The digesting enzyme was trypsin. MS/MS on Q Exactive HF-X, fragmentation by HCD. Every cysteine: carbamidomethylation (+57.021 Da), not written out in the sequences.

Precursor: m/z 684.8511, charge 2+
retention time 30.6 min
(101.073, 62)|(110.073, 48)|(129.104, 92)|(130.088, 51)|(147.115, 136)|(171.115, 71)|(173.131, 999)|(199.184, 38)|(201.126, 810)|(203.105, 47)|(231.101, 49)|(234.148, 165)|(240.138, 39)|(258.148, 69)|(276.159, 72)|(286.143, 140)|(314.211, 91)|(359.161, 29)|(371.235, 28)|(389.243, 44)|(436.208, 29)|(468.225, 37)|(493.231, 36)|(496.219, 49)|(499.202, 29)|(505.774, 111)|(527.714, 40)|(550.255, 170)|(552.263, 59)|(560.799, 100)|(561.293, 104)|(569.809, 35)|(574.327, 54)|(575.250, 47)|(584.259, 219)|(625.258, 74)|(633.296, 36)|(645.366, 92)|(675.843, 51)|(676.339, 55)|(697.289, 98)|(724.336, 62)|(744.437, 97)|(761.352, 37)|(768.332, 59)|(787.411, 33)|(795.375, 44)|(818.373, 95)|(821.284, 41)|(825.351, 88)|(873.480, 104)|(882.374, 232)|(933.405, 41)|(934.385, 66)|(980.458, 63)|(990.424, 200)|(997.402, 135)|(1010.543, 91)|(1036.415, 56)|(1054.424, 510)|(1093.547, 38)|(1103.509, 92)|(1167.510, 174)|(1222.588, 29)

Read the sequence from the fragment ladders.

Precursor m/z = 684.8511, charge = 2+, neutral mass = 1367.688 Da.

We read the y series from the C-terminus, starting from water plus a proton (19.018):
y1 147.115: +128.097 = K
y2 276.159: +129.044 = E
y3 389.243: +113.084 = L/I
y5 574.327: +185.084 = perhaps A + N, or G + Q (order unknown)
y6 645.366: +71.039 = A
y7 744.437: +99.071 = V
y8 873.480: +129.043 = E
y9 1010.543: +137.063 = H
Going from the last y ion to the whole peptide (MH+): 358.15 = a gap, not read here

Stepping through the b ions from the N-terminus, beginning from a proton (1.007):
b2 231.101: +230.094 = perhaps E + T, or M + V (order unknown)
b3 359.161: +128.060 = Q
b4 496.219: +137.058 = H
b6 724.336: +228.117 = perhaps D + L/I, or E + V (order unknown)
b7 795.375: +71.039 = A
b9 980.458: +185.083 = perhaps A + N, or G + Q (order unknown)
b10 1093.547: +113.089 = L/I
b11 1222.588: +129.041 = E
Subtracting water and the last b ion from MH+: 128.10 = K

What the steps support is [gap 230.094]QHEVA[gap 185.083]LEK; they leave the rest open. Read L as L or I.

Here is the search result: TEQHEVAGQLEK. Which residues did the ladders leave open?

230.094 = TE (calculated 230.090)
185.083 = GQ (calculated 185.080)
Peptide mass: 1367.668 Da (calculated).

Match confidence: near certain, 99%
Interpreted peaks:
101.073 Imm-Q
110.073 Imm-H
129.104 y1-H2O
130.088 y1-NH3
147.115 y1
203.105 a2
231.101 b2
258.148 y2-H2O
276.159 y2
359.161 b3
371.235 y3-H2O
389.243 y3
468.225 a4
496.219 b4
505.774 y9 2+
560.799 y10-H2O 2+
561.293 y10-NH3 2+
569.809 y10 2+
574.327 y5
645.366 y6
675.843 precursor-H2O 2+
676.339 precursor-NH3 2+
724.336 b6
744.437 y7
795.375 b7
873.480 y8
980.458 b9
1010.543 y9
1093.547 b10
1222.588 b11